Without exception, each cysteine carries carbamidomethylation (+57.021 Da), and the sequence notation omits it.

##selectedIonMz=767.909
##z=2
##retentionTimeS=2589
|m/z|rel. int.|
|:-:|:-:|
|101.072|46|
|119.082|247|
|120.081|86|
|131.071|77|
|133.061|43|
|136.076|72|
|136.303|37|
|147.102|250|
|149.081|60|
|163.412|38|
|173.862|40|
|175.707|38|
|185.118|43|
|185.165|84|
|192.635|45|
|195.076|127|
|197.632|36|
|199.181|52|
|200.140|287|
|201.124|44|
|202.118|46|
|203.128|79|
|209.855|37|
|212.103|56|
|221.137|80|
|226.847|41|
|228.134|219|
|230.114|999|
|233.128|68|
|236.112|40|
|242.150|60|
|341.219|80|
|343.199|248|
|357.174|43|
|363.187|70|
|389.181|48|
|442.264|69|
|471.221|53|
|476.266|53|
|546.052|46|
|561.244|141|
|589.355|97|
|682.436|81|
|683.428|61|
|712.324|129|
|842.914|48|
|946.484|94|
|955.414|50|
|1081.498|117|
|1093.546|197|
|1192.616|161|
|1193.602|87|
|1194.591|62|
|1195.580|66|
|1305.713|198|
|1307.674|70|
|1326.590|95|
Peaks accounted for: 363.187 = y3 +SEK, 476.266 = y4 +L, 589.355 = y5 +L, 946.484 = y8 +NNE, 1093.546 = y9 +F, 1192.616 = y10 +V, 1305.713 = y11 +I, 230.114 = b2 +TQ, 343.199 = b3 +I, 442.264 = b4 +V, 212.103 = b2-H2O, 202.118 = a2, 341.219 = int. QIV, 357.174 = int. NEL, 471.221 = int. NNEL, 101.072 = imm Q, 120.081 = imm F
Ranked matches: {"TQIVFNNELLSEK": 0.99}
Formula: C68H111N17O23 | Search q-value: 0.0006 | Order not fixed by the main ion series: T1-Q2, N6-E8, S11-K13

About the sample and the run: The digesting enzyme was trypsin. Acquired on Q Exactive HF with HCD.